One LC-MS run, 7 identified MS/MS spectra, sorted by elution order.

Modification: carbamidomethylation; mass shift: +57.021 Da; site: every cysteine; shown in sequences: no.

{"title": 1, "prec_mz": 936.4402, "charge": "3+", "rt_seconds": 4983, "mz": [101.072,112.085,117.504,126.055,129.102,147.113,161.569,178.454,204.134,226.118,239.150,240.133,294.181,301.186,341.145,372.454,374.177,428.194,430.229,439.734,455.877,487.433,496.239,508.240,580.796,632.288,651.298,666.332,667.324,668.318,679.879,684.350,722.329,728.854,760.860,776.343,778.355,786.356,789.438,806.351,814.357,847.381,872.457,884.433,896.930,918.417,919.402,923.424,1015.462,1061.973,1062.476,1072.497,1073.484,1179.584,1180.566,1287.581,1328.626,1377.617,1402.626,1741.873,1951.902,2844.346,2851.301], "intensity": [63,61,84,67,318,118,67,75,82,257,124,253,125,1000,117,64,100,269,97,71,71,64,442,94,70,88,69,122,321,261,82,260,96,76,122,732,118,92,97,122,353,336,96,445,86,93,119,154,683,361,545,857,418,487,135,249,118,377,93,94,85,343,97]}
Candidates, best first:
  QKPQMAPPVSDPENSQGPAAGSSDEPGK picked at isotope +1, probability 0.85
What each peak is: 101.072 = a1; 129.102 = y1-H2O; 147.113 = y1; 204.134 = y2; 226.118 = int. PQ; 239.150 = b2-H2O; 240.133 = b2-NH3; 294.181 = int. PPV; 301.186 = y3; 341.145 = int. PEN; 428.194 = int. PQMA; 430.229 = y4; 439.734 = b8^2; 496.239 = int. PPVSD; 508.240 = y11^2; 632.288 = y6; 666.332 = b6-H2O; 667.324 = b6-NH3; 684.350 = b6; 776.343 = y8; 814.357 = y17^2; 847.381 = y9; 918.417 = y10; 1015.462 = y11; 1061.973 = y22^2; 1062.476 = y22^2 iso1; 1072.497 = y12; 1179.584 = b11; 1287.581 = y14

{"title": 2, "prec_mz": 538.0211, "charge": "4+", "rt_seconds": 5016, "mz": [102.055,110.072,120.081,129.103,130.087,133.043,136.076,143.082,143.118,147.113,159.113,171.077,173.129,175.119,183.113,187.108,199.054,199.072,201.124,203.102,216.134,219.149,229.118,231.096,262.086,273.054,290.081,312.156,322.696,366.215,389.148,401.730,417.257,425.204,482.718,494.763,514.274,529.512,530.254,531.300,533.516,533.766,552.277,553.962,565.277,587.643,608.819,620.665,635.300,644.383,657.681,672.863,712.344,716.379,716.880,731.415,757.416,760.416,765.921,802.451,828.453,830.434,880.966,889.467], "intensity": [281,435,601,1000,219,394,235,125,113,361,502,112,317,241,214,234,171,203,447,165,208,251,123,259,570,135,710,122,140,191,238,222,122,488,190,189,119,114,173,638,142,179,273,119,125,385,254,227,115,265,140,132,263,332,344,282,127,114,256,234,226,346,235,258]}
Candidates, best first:
  CEVTEVSKLDGEASINNRK, probability 0.99
What each peak is: 102.055 = imm E; 129.103 = y1-H2O; 130.087 = y1-NH3; 133.043 = a1; 147.113 = y1; 159.113 = int. VS-CO; 173.129 = int. VT-CO; 183.113 = int. VT-H2O; 187.108 = int. VS; 201.124 = int. VT; 203.102 = int. TE-CO; 216.134 = int. SK; 229.118 = int. EV; 231.096 = int. TE; 262.086 = a2; 290.081 = b2; 322.696 = y5^2; 366.215 = y6^2; 389.148 = b3; 401.730 = y7^2; 417.257 = y3; 494.763 = y9^2; 514.274 = y4-NH3; 531.300 = y4; 533.516 = parent-H2O^4; 533.766 = parent-NH3^4; 552.277 = y10^2; 553.962 = y15^3; 587.643 = y16^3; 608.819 = y11^2; 620.665 = y17^3; 644.383 = y5; 672.863 = y12^2; 716.379 = y13^2; 716.880 = y13^2 iso1; 731.415 = y6; 765.921 = y14^2; 802.451 = y7; 830.434 = y15^2; 880.966 = y16^2

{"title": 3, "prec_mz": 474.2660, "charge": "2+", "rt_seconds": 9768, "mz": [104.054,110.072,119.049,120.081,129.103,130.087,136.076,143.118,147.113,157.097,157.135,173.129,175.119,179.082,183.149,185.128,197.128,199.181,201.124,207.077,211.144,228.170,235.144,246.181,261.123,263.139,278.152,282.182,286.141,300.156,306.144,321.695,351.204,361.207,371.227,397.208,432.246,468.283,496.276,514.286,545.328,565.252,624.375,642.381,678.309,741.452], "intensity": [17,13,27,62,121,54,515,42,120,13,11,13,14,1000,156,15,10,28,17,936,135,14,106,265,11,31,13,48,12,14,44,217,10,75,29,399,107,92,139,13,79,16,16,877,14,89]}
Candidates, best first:
  (+43.01)-YVPLADVK, probability 0.99
What each peak is: 129.103 = y1-H2O; 130.087 = y1-NH3; 136.076 = imm Y; 147.113 = y1; 157.135 = int. LA-CO; 179.082 = a1; 183.149 = int. PL-CO; 185.128 = int. LA; 197.128 = int. VP; 207.077 = b1; 211.144 = int. PL; 228.170 = y2-H2O; 246.181 = y2; 278.152 = a2; 282.182 = int. PLA; 286.141 = int. ADV; 300.156 = int. LAD; 306.144 = b2; 321.695 = y6^2; 361.207 = y3; 371.227 = y7^2; 397.208 = int. PLAD; 432.246 = y4; 496.276 = int. PLADV; 545.328 = y5; 624.375 = y6-H2O; 642.381 = y6; 741.452 = y7

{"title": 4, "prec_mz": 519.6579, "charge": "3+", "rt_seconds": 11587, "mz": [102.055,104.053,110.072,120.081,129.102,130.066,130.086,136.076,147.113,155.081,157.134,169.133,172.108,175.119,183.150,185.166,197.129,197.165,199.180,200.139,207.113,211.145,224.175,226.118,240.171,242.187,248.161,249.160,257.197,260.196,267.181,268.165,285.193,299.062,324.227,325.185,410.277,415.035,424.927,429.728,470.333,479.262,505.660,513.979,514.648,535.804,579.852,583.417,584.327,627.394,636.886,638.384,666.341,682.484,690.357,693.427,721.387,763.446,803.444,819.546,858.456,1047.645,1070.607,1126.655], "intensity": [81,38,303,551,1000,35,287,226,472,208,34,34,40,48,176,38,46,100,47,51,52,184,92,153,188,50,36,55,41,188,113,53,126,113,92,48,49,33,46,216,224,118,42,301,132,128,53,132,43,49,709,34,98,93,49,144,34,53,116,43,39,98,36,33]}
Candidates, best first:
  (+43.01)-KLPQVEHVLPLLK, probability 0.99
What each peak is: 102.055 = imm E; 110.072 = imm H; 129.102 = y1-H2O; 130.086 = y1-NH3; 147.113 = y1; 172.108 = b1; 183.150 = int. LP-CO; 211.145 = int. LP; 226.118 = int. PQ; 242.187 = y2-H2O; 257.197 = a2; 260.196 = y2; 267.181 = b2-H2O; 268.165 = b2-NH3; 285.193 = b2; 324.227 = int. LPL; 325.185 = int. PQV; 410.277 = y7^2; 424.927 = y11^3; 429.728 = b7-NH3^2; 470.333 = y4; 479.262 = b8-NH3^2; 513.979 = parent-NH3^3; 535.804 = b9-NH3^2; 579.852 = y10-NH3^2; 583.417 = y5; 584.327 = b10-NH3^2; 636.886 = y11^2; 682.484 = y6; 690.357 = int. PQVEHV; 693.427 = y12^2; 721.387 = b6-NH3; 819.546 = y7; 858.456 = b7-NH3; 1047.645 = y9; 1070.607 = b9-NH3

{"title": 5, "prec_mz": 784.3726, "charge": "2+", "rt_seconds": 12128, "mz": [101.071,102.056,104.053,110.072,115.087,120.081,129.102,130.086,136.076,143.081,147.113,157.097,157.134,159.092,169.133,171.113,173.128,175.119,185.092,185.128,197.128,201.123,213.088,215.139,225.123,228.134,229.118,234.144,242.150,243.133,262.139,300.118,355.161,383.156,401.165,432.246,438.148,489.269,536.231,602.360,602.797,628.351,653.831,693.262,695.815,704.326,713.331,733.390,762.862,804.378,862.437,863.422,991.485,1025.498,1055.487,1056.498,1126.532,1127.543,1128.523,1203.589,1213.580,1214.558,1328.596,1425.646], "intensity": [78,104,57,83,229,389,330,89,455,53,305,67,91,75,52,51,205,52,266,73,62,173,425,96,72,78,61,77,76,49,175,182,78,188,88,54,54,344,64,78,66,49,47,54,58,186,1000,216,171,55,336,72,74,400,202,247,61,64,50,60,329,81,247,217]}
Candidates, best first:
  (+43.01)-VPDSTYEMIGGLDK, probability 0.99
What each peak is: 102.056 = imm E; 104.053 = imm M; 115.087 = a1; 129.102 = y1-H2O; 130.086 = y1-NH3; 136.076 = imm Y; 143.081 = b1; 147.113 = y1; 171.113 = int. IG; 185.092 = int. PD-CO; 201.123 = int. LD-CO; 213.088 = int. PD; 228.134 = int. IGG; 229.118 = int. LD; 262.139 = y2; 300.118 = int. PDS; 355.161 = b3; 401.165 = int. PDST; 432.246 = y4; 489.269 = y5; 602.360 = y6; 704.326 = y13-H2O^2; 713.331 = y13^2; 733.390 = y7; 862.437 = y8; 1025.498 = y9; 1126.532 = y10; 1127.543 = y10 iso1; 1213.580 = y11; 1328.596 = y12; 1425.646 = y13

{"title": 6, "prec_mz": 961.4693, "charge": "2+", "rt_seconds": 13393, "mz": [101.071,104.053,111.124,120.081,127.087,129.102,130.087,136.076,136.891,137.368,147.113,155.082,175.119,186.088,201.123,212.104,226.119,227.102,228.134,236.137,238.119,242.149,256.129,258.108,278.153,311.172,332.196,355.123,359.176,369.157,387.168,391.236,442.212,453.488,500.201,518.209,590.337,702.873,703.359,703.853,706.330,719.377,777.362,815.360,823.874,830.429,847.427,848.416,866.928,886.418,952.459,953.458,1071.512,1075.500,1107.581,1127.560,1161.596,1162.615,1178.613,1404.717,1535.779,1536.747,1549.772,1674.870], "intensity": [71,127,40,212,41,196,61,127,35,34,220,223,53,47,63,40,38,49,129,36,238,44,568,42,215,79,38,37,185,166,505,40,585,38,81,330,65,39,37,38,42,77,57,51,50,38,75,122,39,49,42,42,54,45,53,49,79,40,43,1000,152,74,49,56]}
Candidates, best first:
  PGTMMPEAFLQEAQIMK, probability 0.99
What each peak is: 101.071 = imm Q; 104.053 = imm M; 120.081 = imm F; 127.087 = a2; 129.102 = y1-H2O; 130.087 = y1-NH3; 147.113 = y1; 155.082 = b2; 227.102 = int. PE; 228.134 = a3; 238.119 = b3-H2O; 242.149 = int. LQ; 256.129 = b3; 258.108 = int. QE; 278.153 = y2; 332.196 = int. AFL; 359.176 = a4; 369.157 = b4-H2O; 387.168 = b4; 391.236 = y3; 500.201 = b5-H2O; 518.209 = b5; 590.337 = y5; 702.873 = y12^2; 719.377 = y6; 847.427 = y7; 952.459 = parent-H2O^2; 1075.500 = b10; 1107.581 = y9; 1161.596 = y10-NH3; 1178.613 = y10; 1404.717 = y12; 1535.779 = y13

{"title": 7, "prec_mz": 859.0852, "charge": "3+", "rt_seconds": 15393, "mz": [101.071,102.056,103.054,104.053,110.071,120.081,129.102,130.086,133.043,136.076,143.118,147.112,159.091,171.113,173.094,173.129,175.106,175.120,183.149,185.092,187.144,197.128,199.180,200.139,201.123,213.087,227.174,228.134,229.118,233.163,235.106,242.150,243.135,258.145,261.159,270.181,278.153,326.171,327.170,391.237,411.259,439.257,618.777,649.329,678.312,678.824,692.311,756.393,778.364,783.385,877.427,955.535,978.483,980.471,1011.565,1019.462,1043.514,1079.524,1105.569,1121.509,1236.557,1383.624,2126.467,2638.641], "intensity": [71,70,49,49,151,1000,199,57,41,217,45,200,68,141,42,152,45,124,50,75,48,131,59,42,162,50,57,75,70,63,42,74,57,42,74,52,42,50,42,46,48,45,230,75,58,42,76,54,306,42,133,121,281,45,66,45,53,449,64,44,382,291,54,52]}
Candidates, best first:
  LGSTSYHDFLDFLTTVEEELMK, probability 0.99
What each peak is: 102.056 = imm E; 104.053 = imm M; 110.071 = imm H; 120.081 = imm F; 129.102 = y1-H2O; 130.086 = y1-NH3; 136.076 = imm Y; 143.118 = a2; 147.112 = y1; 171.113 = b2; 173.129 = int. TV-CO; 201.123 = int. TV; 229.118 = int. LD; 233.163 = int. FL-CO; 243.135 = int. EL; 258.145 = b3; 261.159 = int. FL; 278.153 = y2; 391.237 = y3; 618.777 = b11^2; 649.329 = y5; 692.311 = b12^2; 778.364 = y6; 877.427 = y7; 978.483 = y8; 1019.462 = b18-H2O^2; 1079.524 = y9; 1121.509 = b10; 1236.557 = b11; 1383.624 = b12

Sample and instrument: Species: Homo sapiens. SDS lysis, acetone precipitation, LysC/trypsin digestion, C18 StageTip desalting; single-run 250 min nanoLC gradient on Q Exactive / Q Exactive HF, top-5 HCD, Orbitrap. Conditions of this sample: material: cell line; strain: TOV112DR. Protease: trypsin. Fragmentation | HCD.